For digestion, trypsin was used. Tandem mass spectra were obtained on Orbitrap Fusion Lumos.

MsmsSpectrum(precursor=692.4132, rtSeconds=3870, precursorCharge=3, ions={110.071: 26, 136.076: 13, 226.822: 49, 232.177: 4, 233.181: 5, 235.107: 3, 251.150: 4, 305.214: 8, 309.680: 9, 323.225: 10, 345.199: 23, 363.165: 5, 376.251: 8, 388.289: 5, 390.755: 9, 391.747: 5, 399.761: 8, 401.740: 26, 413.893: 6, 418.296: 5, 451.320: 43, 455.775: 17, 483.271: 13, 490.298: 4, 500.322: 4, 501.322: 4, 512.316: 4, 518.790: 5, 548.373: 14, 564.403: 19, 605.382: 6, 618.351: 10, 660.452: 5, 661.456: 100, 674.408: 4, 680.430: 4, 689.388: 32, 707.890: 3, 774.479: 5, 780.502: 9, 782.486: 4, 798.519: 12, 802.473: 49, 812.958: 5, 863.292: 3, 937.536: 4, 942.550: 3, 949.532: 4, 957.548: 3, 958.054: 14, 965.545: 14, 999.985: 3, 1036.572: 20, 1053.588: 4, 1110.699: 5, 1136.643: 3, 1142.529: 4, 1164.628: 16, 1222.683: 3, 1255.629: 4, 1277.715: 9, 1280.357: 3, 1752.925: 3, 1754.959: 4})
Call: [TMTpro]-ANQALYAQLHPIK[TMTpro], 99%
Mods: a TMTpro tag on the N-terminus and a TMTpro tag on K13 | Chemical formula: C83[13C]14H157N21[15N]4O24 | Calculated monoisotopic mass: 2074.2184 Da | Precursor mass error: -0.3 ppm | Bond coverage: 12 of 12 | Neutral mass: 2074.218 Da | Stretches of unproven order: none
Fragment ions:
  110.07 imm(H)
  136.08 imm(Y)
  235.11 internal-YA
  251.15 internal-LH
  305.21 whole tag
  363.17 internal-YAQ
  376.25 b1
  399.76 y4++
  451.32 y1
  490.30 b2
  564.40 y2
  618.35 b3
  661.46 y3
  689.39 b4
  707.89 b10++
  774.48 a5
  780.50 y4-H2O
  798.52 y4
  802.47 b5
  812.96 b12++
  1036.57 b7
  1110.70 y7
  1136.64 a8
  1164.63 b8
  1277.72 b9